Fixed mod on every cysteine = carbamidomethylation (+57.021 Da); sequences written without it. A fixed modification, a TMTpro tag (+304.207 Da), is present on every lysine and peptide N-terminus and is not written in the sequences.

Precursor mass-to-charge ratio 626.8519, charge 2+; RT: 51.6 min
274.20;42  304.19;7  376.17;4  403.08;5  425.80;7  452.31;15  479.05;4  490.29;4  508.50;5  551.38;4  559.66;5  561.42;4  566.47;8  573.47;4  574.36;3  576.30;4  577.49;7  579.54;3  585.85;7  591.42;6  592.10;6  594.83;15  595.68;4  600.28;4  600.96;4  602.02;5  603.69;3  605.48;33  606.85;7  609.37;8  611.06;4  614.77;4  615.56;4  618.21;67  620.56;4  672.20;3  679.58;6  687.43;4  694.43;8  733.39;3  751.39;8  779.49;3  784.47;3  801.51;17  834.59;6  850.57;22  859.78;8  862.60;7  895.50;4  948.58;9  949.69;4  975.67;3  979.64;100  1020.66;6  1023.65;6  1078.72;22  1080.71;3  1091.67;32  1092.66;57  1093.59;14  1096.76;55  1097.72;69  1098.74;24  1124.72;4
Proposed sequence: FNQGVEVR
Conf.: 0.99
Alternatives: none in contention
Monoisotopic mass: 1251.6896 Da
Precursor error: -0.3 ppm
Species: Streptomyces venezuelae
Residues the ladder does not order: none
Assignments:
979.64,b6
618.21,prec-18(2+)
274.20,y2
850.57,b5
1078.72,b7
801.51,y7
452.31,b1
694.43,b3
751.39,b4
566.47,b2
687.43,y6
784.47,y7-17
733.39,b4-18

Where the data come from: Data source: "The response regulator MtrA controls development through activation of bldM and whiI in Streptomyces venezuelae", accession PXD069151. Sample species: Streptomyces venezuelae. The sample: strain: NRRL B-65442; material: mycelium from agar colonies; time: 5 days; mixed channels: wild type and mtrA deletion, each on MYM agar and R2YE agar; genome: NZ_CP018074.1. The protein sample was treated with trypsin for digestion. Peptides were fragmented with CID and the spectra were recorded on Orbitrap Eclipse. The fragment scans are low resolution (about ±0.5 m/z).